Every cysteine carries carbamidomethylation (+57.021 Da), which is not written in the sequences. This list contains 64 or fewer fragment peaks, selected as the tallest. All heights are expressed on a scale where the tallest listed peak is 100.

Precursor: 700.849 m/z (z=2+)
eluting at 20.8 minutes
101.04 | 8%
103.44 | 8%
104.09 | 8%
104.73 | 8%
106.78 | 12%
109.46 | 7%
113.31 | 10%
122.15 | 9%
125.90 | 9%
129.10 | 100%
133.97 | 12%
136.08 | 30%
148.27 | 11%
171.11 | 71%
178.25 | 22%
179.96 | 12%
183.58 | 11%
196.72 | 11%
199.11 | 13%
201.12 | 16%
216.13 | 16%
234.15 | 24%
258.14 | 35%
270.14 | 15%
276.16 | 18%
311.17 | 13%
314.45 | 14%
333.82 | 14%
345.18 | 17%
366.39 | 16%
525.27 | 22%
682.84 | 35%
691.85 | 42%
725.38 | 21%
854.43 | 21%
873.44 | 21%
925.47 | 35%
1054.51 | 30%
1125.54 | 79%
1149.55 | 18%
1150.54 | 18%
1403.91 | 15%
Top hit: LSATPSAPAEEAEK (prob. 90%)
Elemental formula: C59H97N15O24 | Calculated mass: 1399.6831 Da | Residues the ladder does not order: L1-S2, A3-P8, A9-E10, E13-K14
Peak identities:
129.10: y1-18
201.12: b2
258.14: y2-18
270.14: internal ATP
276.16: y2
691.85: precursor-18^2+
725.38: b8
925.47: b10
1054.51: b11
1125.54: b12

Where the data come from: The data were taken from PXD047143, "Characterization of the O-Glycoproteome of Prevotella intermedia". The sample was obtained from Prevotella intermedia ATCC 25611 = DSM 20706. Sample details: strain: ATCC 25611. Peptides were produced with trypsin as the protease. The mass spectrometer was Orbitrap Fusion Lumos.